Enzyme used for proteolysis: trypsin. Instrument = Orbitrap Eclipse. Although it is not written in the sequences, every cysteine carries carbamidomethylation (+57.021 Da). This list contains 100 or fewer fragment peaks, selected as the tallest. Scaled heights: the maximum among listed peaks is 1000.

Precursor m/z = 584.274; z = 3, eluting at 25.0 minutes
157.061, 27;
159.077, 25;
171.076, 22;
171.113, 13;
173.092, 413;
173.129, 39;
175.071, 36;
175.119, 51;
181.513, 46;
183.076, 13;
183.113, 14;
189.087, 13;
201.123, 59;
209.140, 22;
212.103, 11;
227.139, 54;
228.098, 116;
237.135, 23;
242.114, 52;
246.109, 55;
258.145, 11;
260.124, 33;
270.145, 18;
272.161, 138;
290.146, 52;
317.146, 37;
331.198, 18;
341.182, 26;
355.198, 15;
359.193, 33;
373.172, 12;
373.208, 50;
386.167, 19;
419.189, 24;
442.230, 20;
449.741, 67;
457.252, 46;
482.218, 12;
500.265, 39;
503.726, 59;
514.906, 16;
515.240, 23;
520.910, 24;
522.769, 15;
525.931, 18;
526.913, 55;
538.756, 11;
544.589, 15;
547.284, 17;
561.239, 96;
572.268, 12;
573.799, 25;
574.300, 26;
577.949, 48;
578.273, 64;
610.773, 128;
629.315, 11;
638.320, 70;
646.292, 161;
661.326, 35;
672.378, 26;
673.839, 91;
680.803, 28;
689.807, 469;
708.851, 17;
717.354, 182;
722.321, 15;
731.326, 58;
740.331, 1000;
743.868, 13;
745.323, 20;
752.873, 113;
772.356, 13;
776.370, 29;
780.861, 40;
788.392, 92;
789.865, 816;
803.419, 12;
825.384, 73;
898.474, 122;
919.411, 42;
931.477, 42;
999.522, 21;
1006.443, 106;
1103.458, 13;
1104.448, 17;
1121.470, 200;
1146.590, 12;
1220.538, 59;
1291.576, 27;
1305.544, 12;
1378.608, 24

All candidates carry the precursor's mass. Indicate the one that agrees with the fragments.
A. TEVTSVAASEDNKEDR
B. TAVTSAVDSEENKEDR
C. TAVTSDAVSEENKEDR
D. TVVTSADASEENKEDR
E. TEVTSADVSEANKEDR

Choice B (TAVTSAVDSEENKEDR).

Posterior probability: 0.99
Identified fragments:
159.077	int SA
171.076	int TS-H2O
171.113	int AV
173.092	b2
173.129	int VT-CO
175.119	y1
183.113	int VT-H2O
189.087	int TS
201.123	int VT
242.114	int TSA-H2O
258.145	int KE
260.124	int TSA
272.161	b3
290.146	y2
355.198	b4-H2O
359.193	int AVTS
373.172	int KED
373.208	b4
419.189	y3
442.230	b5-H2O
503.726	y8++
526.913	y14+++
547.284	y4
561.239	y9++
578.273	prec-H2O+++
610.773	y10++
646.292	y11++
661.326	y5
680.803	y12-H2O++
689.807	y12++
740.331	y13++
772.356	y6-H2O
780.861	y14-H2O++
789.865	y14++
825.384	y15++
919.411	y7
1006.443	y8
1103.458	y9-H2O
1104.448	y9-NH3
1121.470	y9
1220.538	y10
1291.576	y11
1378.608	y12